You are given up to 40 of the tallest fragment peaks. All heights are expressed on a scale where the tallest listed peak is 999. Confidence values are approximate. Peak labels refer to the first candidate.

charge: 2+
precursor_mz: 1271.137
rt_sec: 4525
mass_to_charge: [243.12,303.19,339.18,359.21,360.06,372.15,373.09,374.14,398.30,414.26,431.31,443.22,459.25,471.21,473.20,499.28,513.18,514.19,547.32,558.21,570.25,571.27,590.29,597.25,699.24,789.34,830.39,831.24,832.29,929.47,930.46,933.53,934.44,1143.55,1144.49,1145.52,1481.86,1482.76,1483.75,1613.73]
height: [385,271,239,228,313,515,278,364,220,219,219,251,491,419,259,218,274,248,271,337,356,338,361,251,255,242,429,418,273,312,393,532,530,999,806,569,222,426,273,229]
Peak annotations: 547.32 -> y5 | 789.34 -> y7 +NQ | 933.53 -> y9 +GS | 1143.55 -> y11 +PI | 1481.86 -> y15 | 243.12 -> b2 +LE | 372.15 -> b3 +E | 471.21 -> b4 +V | 830.39 -> b8 | 929.47 -> b9 +V | 359.21 -> y3-18 | 473.20 -> y4-17 | 443.22 -> a4 | 1144.49 -> y11 iso1
Best hit: LEEVGC[Carbamidomethyl]AAVMPLGAPIGSNQGLETK [fairly high]
Theoretical neutral mass: 2540.2615 Da
Share of listed intensity explained: 41%
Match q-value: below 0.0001
Observed mass: 2540.259 Da
Order not shown by the fragments: L1-E2, G5-A8, P11-A14, P15-I16, G17-S18, N19-Q20, G21-K25

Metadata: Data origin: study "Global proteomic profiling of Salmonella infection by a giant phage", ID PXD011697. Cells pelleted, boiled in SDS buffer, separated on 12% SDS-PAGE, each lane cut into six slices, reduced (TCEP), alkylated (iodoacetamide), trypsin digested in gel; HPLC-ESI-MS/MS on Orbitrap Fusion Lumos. Recorded for this sample: organism: Salmonella enterica serovar Typhimurium; material: cells; medium: M9CA medium with glucose. Digestion: trypsin. Instrument: Orbitrap Fusion Lumos. Fragments were measured at unit resolution, so match them within 0.5 m/z.